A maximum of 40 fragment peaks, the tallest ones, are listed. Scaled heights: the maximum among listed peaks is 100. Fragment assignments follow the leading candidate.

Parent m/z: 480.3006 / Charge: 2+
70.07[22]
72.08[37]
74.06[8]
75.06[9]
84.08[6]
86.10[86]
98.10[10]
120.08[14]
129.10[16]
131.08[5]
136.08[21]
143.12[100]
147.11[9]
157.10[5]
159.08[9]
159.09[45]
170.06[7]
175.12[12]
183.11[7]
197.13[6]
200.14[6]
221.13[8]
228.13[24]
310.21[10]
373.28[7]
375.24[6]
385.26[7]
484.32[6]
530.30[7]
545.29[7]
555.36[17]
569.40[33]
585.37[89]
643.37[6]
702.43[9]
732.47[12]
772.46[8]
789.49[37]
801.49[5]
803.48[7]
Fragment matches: 143.12 (a1); 86.10 (imm(L/I)); 72.08 (imm(V)); 789.49 (y7); 569.40 (y5); 228.13 (b2); 70.07 (imm(P)); 136.08 (imm(Y)); 129.10 (y1-H2O); 732.47 (y6); 310.21 (internal PVL); 147.11 (y1); 772.46 (y7-NH3); 373.28 (y3); 84.08 (imm(K-NH3)); 200.14 (a2); 197.13 (internal PV)
Sequence: [+57.0215]-IGYPVLLK 80% / anything else 20%
Observed mass: 958.587 Da

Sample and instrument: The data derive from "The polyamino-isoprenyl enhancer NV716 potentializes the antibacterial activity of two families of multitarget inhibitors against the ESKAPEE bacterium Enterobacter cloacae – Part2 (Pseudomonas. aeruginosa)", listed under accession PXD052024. The sample material stems from Pseudomonas aeruginosa BWHPSA046. Sample conditions: strain: PAO1; material: total cell lysate; extract: streptavidin enrichment of desthiobiotin-clicked proteins. The peptides result from digestion with trypsin. Run on Q Exactive Plus. Charge deconvolution was applied to those fragments whose charge was readable.